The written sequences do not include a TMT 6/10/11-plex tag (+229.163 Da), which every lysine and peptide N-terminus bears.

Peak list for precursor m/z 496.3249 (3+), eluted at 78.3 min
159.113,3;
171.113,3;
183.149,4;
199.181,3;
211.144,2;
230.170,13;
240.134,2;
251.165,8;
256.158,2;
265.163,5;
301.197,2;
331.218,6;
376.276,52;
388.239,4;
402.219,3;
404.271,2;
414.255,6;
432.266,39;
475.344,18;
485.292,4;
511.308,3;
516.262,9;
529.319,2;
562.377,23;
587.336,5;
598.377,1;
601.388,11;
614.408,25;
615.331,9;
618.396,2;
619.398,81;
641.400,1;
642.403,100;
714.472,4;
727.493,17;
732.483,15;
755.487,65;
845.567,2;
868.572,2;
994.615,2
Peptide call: TTPLLIGSVK (0.99)
Formula: C63[13C]8H125N13[15N]2O18
Theoretical neutral mass: 1485.9536 Da
Share of listed intensity explained: 89%
Bond coverage: 9 of 9
Measured neutral mass: 1485.953 Da
Residues whose order the peaks leave open: none
Peak identities:
642.403 b4
619.398 y4
755.487 b5
376.276 y1
432.266 b2
614.408 a4
562.377 y3
475.344 y2
727.493 a5
732.483 y5
230.170 whole tag
601.388 y4-H2O
331.218 b1
414.255 b2-H2O
183.149 internal PL-CO
714.472 y5-H2O
511.308 b3-H2O
171.113 internal IG
404.271 a2
994.615 b8-H2O
301.197 y4-H2O^2
211.144 internal PL
868.572 b6
529.319 b3
845.567 y6

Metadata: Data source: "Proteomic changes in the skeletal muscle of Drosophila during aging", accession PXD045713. The sample was taken from Drosophila melanogaster. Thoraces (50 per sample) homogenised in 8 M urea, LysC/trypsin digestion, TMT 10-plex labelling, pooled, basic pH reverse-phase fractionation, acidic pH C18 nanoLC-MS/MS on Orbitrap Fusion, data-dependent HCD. Recorded for this sample: run type: fraction series; strain: w1118; material: thorax (skeletal muscle), male; mixed conditions: age 1 week and 8 weeks; fraction: 11. Proteolytic enzyme: trypsin. The peptide ions were fragmented by HCD; the mass spectrometer was Orbitrap Fusion.